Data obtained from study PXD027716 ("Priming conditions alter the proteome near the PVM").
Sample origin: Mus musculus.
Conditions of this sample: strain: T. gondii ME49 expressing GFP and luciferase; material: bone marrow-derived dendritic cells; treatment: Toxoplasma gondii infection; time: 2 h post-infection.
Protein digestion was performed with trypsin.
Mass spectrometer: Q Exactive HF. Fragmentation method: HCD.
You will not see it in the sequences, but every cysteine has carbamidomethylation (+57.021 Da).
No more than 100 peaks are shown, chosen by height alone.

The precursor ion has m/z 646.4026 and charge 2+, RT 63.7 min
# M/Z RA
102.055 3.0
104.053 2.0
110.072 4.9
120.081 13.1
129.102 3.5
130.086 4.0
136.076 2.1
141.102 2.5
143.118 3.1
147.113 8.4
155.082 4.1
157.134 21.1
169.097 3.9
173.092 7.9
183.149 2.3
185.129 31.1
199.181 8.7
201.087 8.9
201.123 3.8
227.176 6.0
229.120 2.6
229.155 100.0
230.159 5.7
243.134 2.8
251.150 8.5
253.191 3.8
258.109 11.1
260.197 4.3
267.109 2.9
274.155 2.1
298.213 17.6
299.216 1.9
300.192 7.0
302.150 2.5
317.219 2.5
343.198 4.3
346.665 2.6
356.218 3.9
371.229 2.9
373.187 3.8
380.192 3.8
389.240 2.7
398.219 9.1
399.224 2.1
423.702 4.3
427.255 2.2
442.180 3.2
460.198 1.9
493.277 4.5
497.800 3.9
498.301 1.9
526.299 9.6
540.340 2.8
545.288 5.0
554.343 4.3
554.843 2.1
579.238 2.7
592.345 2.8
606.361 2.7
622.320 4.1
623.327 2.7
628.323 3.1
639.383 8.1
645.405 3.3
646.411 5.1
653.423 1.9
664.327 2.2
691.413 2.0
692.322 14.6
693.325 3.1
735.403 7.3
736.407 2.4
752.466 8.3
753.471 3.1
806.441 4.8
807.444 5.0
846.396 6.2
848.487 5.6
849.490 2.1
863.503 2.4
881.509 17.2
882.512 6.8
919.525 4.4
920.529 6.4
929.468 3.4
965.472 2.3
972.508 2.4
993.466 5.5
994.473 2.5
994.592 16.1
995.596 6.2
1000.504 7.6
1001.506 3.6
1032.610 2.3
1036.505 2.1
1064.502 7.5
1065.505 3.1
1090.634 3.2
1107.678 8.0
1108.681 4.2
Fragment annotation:
  185.129 b2
  157.134 a2
  298.213 b3
  881.509 y7
  994.592 y8
  526.299 y4
  147.113 y1
  752.466 y6
  639.383 y5
  1107.678 y9
  882.512 y7 M+1
  995.596 y8 M+1
  110.072 imm. H
  493.277 internal EILH
  554.343 y9++
  260.197 y2
  1108.681 y9 M+1
  130.086 y1-NH3
  356.218 internal LLE
  497.800 y8++
  380.192 internal LHE
  129.102 y1-H2O
  753.471 y6 M+1
  102.055 imm. E
  371.229 y3-H2O
  540.340 b5
  389.240 y3
  863.503 y7-H2O
  1032.610 b9
  554.843 y9++ M+1
  299.216 b3 M+1
  653.423 b6
  498.301 y8++ M+1
Likeliest peptide: ALLLEILHEIK - 0.99
Modified residues: none
Formula: C61H106N14O16
Calculated mass: 1290.7911 Da
Cleavages seen: 9 of 10
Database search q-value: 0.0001
Organism: Mus musculus
Probable second peptide in the scan: AEGLLDVFQAVK (2+, m/z 645.36): b2 201.087, b3 258.109, y3 317.219, y5 592.345, y6 691.413, y7 806.441, y8 919.525